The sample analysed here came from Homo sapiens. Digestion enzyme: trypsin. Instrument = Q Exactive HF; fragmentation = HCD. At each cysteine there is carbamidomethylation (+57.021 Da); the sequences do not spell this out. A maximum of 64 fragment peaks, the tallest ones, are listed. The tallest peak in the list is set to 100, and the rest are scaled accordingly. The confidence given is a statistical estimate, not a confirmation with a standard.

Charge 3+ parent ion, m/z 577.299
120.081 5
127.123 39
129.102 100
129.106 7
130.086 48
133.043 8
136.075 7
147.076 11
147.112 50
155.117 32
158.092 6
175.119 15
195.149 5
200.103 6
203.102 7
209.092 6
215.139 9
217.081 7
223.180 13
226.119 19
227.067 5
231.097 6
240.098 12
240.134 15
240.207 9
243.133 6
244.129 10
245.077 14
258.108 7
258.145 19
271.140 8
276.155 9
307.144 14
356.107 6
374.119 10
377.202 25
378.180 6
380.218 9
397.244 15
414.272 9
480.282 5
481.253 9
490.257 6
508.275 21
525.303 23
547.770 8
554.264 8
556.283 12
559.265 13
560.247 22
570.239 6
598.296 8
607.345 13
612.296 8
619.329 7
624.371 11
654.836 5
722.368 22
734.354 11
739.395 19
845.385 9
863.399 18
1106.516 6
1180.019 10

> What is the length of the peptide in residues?
14 amino acid residues.

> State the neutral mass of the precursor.
1728.875 Da, where the mass equals 3 times (m/z − 1.00728).

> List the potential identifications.
1. (+26.02)-KIEQVDKEDEITEK, probability 0.90

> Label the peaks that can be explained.
127.123 (a1), 129.102 (y1-H2O), 130.086 (y1-NH3), 147.112 (y1), 155.117 (b1), 203.102 (int TE-CO), 215.139 (int IT), 217.081 (int ED-CO), 227.067 (int ED-H2O), 231.097 (int TE), 240.098 (int EQ-H2O), 240.207 (a2), 243.133 (int IE), 244.129 (int DK), 245.077 (int ED), 258.108 (int EQ), 258.145 (y2-H2O), 276.155 (y2), 356.107 (int EDE-H2O), 374.119 (int EDE), 377.202 (y3), 380.218 (b3-NH3), 397.244 (b3), 490.257 (b8-NH3++), 508.275 (b4-NH3), 525.303 (b4), 547.770 (b9-NH3++), 556.283 (b9++), 607.345 (b5-NH3), 612.296 (b10-NH3++), 619.329 (y5), 624.371 (b5), 722.368 (b6-NH3), 734.354 (y6), 739.395 (b6), 845.385 (y7-H2O), 863.399 (y7), 1106.516 (y9)

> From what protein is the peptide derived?
Nucleolar protein 58 (NOP58, Q9Y2X3), residues 444 to 457.

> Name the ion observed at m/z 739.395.
Identity of m/z 739.395: b6 - the first 6 residues (KIEQVD), charge 1+.